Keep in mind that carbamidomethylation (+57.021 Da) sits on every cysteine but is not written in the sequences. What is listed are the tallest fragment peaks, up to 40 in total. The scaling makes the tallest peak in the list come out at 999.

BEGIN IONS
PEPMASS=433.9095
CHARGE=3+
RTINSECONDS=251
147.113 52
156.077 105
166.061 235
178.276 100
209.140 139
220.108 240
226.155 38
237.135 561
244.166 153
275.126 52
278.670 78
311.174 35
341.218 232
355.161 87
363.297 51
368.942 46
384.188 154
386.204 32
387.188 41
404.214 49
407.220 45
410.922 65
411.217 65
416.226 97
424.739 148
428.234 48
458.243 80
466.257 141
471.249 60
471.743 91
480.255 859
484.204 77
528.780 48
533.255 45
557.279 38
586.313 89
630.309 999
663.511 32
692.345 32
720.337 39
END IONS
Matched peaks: 147.113 y1, 244.166 y2, 341.218 y3, 278.670 b4 2+, 416.226 b7 2+, 480.255 b8 2+, 528.780 b9 2+, 226.155 y2-H2O, 407.220 b7-H2O 2+, 471.249 b8-H2O 2+, 471.743 b8-NH3 2+, 428.234 prec-NH3 3+
Rank 1: RKRDSSTQPPK 0.99
Mods: none | Formula: C53H94N20O18 | Intensity explained: 32% | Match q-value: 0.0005 | Species: Homo sapiens | Order taken from the database: R1-D4, S5-T7

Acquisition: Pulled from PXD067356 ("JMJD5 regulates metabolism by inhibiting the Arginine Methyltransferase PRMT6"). Species in the dataset: Homo sapiens and Mus musculus. The sample: genotype: JMJD5 wild type. Digestion was done with trypsin. Spectra were acquired by HCD fragmentation; the instrument was Orbitrap Fusion Lumos.